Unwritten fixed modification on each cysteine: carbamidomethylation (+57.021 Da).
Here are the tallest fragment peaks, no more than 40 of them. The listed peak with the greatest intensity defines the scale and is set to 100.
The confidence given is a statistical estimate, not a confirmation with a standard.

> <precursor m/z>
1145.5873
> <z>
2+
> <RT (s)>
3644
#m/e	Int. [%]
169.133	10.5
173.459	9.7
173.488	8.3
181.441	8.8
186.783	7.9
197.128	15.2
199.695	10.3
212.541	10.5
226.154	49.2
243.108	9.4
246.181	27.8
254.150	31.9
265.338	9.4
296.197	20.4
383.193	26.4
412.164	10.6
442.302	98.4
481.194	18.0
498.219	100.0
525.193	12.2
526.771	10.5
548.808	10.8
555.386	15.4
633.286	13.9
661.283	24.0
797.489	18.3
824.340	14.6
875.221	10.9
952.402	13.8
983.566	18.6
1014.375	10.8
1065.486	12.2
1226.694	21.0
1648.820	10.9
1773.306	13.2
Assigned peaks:
y2	246.18
y4	442.30
y5	555.39
y7	797.49
y8	983.57
b2	254.15
b3	383.19
b4	498.22
b5	661.28
b6	824.34
b7	952.40
b8	1065.49
b4-NH3	481.19
a2	226.15
a5	633.29
internal PV-CO	169.13
internal PV	197.13
internal NQ	243.11
internal PVV	296.20
Top candidate: [Delta:H(2)C(2)]-NLEDYYQILEWNQLPVVK (90%)
PTMs: an acetaldehyde adduct on the N-terminus; Calculated mass: 2289.1681 Da; Precursor mass error: -3.5 ppm; Intensity explained: 75%; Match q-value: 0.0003; Protein match: Coproporphyrinogen-III oxidase (Fjoh_2542, A5FGU6); Precursor neutral mass: 2289.160 Da; Order not fixed by the main ion series: N1-L2, L9-E10, N12-Q13, P15-V16, V17-K18

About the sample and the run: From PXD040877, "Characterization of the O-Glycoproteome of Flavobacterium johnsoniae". The sample was obtained from Flavobacterium johnsoniae UW101. The sample: strain: UW101; extract: SDS-PAGE gel bands, trypsin digest. The peptides result from digestion with trypsin. Run on Orbitrap Fusion Lumos.